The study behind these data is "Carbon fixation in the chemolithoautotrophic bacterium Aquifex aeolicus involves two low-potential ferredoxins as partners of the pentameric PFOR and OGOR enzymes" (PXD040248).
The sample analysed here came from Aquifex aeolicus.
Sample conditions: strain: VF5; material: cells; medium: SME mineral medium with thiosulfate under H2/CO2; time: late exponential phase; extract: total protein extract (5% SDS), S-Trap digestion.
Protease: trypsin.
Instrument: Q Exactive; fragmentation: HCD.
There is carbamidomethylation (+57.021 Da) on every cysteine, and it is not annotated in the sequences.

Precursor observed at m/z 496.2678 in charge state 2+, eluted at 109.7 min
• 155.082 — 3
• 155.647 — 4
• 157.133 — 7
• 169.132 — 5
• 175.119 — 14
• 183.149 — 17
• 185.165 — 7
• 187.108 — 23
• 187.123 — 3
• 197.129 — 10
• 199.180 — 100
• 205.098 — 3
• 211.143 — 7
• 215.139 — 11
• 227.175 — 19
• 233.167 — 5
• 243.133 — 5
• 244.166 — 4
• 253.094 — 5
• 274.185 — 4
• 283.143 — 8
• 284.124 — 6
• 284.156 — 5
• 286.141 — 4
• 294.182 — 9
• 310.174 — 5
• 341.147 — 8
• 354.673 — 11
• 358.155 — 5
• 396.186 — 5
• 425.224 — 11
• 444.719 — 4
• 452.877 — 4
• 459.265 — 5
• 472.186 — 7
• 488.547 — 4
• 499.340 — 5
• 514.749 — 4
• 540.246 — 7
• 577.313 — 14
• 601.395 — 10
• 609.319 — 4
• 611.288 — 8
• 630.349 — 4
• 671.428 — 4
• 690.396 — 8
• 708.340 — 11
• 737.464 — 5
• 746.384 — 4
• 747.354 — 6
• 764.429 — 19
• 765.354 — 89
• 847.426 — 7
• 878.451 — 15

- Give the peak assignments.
  155.082 GP internal, 199.180 a2+, 227.175 b2+, 284.124 PAD internal, 294.182 y2+, 341.147 GPAD internal, 354.673 y6++, 425.224 y3+, 540.246 y4+, 611.288 y5+, 708.340 y6+, 747.354 y7-H2O+, 765.354 y7+, 878.451 y8+

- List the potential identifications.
  LIGPADMFK (99%)